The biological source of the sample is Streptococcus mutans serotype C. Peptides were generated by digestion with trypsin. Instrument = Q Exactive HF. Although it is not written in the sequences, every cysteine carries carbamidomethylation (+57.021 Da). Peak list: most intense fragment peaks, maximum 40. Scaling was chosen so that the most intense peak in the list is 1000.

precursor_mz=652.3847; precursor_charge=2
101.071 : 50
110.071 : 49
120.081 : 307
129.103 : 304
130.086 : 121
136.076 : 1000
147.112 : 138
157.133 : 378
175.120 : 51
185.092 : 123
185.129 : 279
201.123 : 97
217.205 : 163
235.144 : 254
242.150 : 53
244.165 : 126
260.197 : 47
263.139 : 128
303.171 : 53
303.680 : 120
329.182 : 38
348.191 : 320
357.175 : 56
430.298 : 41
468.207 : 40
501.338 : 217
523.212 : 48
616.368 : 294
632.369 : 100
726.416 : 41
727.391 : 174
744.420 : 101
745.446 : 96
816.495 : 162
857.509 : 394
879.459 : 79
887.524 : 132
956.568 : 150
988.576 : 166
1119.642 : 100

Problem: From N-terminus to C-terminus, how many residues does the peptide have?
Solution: 12 amino acid residues.

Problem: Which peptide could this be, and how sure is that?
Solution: ALYVLQDAGLIK
ID confidence: confident

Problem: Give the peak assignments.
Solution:
* 101.07 = imm Q
* 129.10 = y1-H2O
* 130.09 = y1-NH3
* 136.08 = imm Y
* 147.11 = y1
* 157.13 = a2
* 185.13 = b2
* 235.14 = YV-CO internal
* 242.15 = LQ internal
* 260.20 = y2
* 263.14 = YV internal
* 348.19 = b3
* 357.18 = LQD internal
* 430.30 = y4
* 501.34 = y5
* 616.37 = y6
* 726.42 = y7-H2O
* 727.39 = y7-NH3
* 744.42 = y7
* 857.51 = y8
* 956.57 = y9
* 1119.64 = y10

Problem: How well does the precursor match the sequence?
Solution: We calculate m/z 652.3846, so the error is +0.1 ppm.

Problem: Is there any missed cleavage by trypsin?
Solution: No.

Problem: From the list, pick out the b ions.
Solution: b2 and b3.